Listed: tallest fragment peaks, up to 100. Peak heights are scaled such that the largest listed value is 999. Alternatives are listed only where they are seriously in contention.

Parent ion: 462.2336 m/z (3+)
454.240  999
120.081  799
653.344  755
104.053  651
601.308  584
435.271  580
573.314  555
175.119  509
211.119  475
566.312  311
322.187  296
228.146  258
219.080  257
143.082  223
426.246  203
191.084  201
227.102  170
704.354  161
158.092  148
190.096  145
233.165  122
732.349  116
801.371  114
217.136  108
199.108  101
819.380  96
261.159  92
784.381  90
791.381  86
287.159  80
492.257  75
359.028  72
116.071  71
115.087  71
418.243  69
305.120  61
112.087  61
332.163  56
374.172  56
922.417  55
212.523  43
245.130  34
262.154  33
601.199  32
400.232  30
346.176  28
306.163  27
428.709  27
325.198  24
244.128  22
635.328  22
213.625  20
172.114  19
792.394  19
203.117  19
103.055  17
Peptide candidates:
* ARPEFMSMLFR [99%]
Mods: none; Formula: C62H97N17O15S2; Share of listed intensity explained: 89%; Cleavages seen: 9 of 10; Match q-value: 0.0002; From protein: Transcription termination/antitermination protein NusA (nusA, A0A1I7NTK1); Order not fixed by the main ion series: A1-R2
Ions assigned:
Imm-M 104.053
Imm-R-NH3 112.087
Imm-F 120.081
y1-NH3 158.092
y1 175.119
MS-CO internal 191.084
PE-CO internal 199.108
b2-NH3 211.119
ML-CO internal 217.136
MS internal 219.080
PE internal 227.102
b2 228.146
LF-CO internal 233.165
ML internal 245.130
LF internal 261.159
y2 322.187
b3 325.198
SML internal 332.163
PEF internal 374.172
y3-NH3 418.243
a4 426.246
y3 435.271
b4 454.240
y4 566.312
a5 573.314
b5 601.308
y5-H2O 635.328
y5 653.344
a6 704.354
b6 732.349
y6 784.381
a7 791.381
b7-H2O 801.371
b7 819.380

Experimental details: Species of origin: Hyphomicrobium sp. MC8b. Sample details: strain: MC8b; material: cells; medium: mineral minimal medium; time: exponential phase; genome: PRJEB40967. The digestion used trypsin. Mass spectrometer used: Q Exactive HF.